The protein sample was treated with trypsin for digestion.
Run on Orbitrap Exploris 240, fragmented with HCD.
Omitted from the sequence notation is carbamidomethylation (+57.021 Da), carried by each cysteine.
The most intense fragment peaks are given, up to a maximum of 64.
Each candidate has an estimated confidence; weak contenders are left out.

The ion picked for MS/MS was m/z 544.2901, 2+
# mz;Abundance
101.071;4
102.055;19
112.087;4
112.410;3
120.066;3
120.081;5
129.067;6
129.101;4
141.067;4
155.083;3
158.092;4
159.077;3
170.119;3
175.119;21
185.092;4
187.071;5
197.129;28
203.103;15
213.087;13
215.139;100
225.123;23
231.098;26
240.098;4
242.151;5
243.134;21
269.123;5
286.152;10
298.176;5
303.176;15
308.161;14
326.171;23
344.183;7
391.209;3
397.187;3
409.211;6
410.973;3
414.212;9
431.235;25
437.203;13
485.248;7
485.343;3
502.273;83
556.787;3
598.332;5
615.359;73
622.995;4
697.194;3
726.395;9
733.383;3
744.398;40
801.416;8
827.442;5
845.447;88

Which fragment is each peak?
  175.12 y1
  303.18 y2
  431.24 y3
  502.27 y4
  615.36 y5
  744.40 y6
  845.45 y7
  243.13 b2
  344.18 b3
  158.09 y1-NH3
  286.15 y2-NH3
  414.21 y3-NH3
  485.25 y4-NH3
  598.33 y5-NH3
  726.40 y6-H2O
  827.44 y7-H2O
  225.12 b2-H2O
  326.17 b3-H2O
  102.06 a1
  215.14 a2
  203.10 internal TE-CO
  213.09 internal TE-H2O
  231.10 internal TE
  101.07 imm. Q
  112.09 imm. R-NH3

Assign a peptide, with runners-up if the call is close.
ELTELAQQR 99%

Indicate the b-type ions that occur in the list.
b2 and b3.

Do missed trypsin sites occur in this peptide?
Zero missed sites.

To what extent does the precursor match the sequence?
The mass error is -1.2 ppm, as the calculated m/z is 544.2907.

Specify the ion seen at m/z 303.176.
The signal at m/z 303.176 is annotated y2: the last 2 residues (QR), charge 1+.